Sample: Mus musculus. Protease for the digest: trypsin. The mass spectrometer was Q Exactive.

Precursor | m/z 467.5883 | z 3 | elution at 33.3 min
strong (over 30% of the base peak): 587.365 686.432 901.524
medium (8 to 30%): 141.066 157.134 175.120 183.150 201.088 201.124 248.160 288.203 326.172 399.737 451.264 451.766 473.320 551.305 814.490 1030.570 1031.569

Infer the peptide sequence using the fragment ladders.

Given a precursor m/z of 467.5883 and a charge of 3+, the neutral mass equals 1399.743 Da.

The y ions, taken from the C-terminus, build up from water plus a proton (19.018):
y1 175.120: +156.102 = R
y2 288.203: +113.083 = L/I
y3 473.320: +185.117 = K(+57.02)
y4 587.365: +114.045 = N
y5 686.432: +99.067 = V
y6 814.490: +128.058 = Q
y7 901.524: +87.034 = S
y8 1030.570: +129.046 = E
From the final y ion to the full peptide (MH+): 370.18 = an open gap

Putting the steps together: <gap 370.18>ESQVNK(+57.02)LR. This is not a full sequence. L is written for L/I.

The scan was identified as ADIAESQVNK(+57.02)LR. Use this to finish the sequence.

370.18: ADIA, 370.185 by calculation
Peptide mass: 1399.742 Da (calculated).

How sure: 0.90
Interpreted peaks: 587.365: y4, 686.432: y5, 901.524: y7, 1031.569: y8 13C, 288.203: y2, 1030.570: y8, 175.120: y1, 814.490: y6, 551.305: y9^2, 201.088: internal-AE, 473.320: y3, 451.264: y7^2